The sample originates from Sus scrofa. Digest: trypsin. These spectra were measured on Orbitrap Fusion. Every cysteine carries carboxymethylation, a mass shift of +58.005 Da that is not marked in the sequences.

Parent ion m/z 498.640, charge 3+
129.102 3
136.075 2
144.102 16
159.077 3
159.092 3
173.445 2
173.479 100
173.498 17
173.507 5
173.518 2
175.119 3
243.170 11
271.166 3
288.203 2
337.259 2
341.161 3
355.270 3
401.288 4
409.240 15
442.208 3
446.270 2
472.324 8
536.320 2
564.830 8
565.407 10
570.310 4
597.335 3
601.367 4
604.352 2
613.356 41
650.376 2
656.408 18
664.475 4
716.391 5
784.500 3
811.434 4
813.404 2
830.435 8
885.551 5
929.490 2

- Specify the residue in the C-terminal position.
  Arginine [R].

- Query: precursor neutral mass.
  Using (m/z − 1.00728) × 3, the mass is 1492.898 Da.

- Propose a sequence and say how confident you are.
  KLLPLVNDEALIR, 99%

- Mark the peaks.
  175.119 y1, 288.203 y2, 401.288 y3, 472.324 y4, 601.367 y5, 716.391 y6, 830.435 y7, 355.270 b3, 565.407 b5, 664.475 b6, 813.404 y7-NH3, 337.259 b3-H2O

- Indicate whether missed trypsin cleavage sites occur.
  1 left uncut: after K1.